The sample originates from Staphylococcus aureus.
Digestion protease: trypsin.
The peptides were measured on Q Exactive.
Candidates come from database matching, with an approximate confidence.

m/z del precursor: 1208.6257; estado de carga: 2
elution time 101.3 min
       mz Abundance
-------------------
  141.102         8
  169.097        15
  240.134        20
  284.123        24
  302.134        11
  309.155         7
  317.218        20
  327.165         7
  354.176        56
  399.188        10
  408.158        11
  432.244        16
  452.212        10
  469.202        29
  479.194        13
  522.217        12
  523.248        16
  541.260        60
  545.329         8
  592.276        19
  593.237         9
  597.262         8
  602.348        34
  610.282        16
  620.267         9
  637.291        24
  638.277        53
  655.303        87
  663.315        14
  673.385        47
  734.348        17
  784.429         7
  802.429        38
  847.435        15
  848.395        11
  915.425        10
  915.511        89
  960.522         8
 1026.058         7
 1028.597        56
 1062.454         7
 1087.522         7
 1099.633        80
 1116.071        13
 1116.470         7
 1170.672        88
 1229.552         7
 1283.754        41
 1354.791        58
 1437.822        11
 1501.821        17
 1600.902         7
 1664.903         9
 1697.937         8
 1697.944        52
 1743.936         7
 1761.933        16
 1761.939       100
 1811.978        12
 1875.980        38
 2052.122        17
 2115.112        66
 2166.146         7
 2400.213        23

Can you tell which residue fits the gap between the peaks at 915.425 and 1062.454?
The gap amounts to 147.029; the matching residue is methionine (M) with oxidation at residue mass 147.035.

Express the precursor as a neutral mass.
2415.237 Da, i.e. (m/z − 1.00728) × 2.

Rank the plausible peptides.
  SVDPAANPYM[Oxidation]ALAAILEAGLDGIK (secure)

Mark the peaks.
169.097  b(2)-H2O
240.134  int. PAA
284.123  b(3)-H2O
302.134  b(3)
317.218  y(3)
354.176  int. PAAN
399.188  b(4)
408.158  int. PYM[Oxidation]
432.244  y(4)
452.212  b(5)-H2O
479.194  int. PYM[Oxidation]A
523.248  b(6)-H2O
541.260  b(6)
545.329  y(5)
592.276  int. PYM[Oxidation]AL
602.348  y(6)
637.291  b(7)-H2O
638.277  b(7)-NH3
655.303  b(7)
663.315  int. PYM[Oxidation]ALA
673.385  y(7)
734.348  b(8)-H2O
802.429  y(8)
915.425  b(9)
915.511  y(9)
1028.597  y(10)
1062.454  b(10)
1099.633  y(11)
1116.470  b(11)-NH3
1170.672  y(12)
1229.552  b(12)-NH3
1283.754  y(13)
1354.791  y(14)
1437.822  y(15)-CH4SO
1501.821  y(15)
1664.903  y(16)
1697.944  y(17)-CH4SO
1743.936  y(17)-H2O
1761.939  y(17)
1811.978  y(18)-CH4SO
1875.980  y(18)
2115.112  y(21)
2166.146  y(22)-CH4SO

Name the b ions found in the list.
b3, b4, b6, b7, b9 and b10.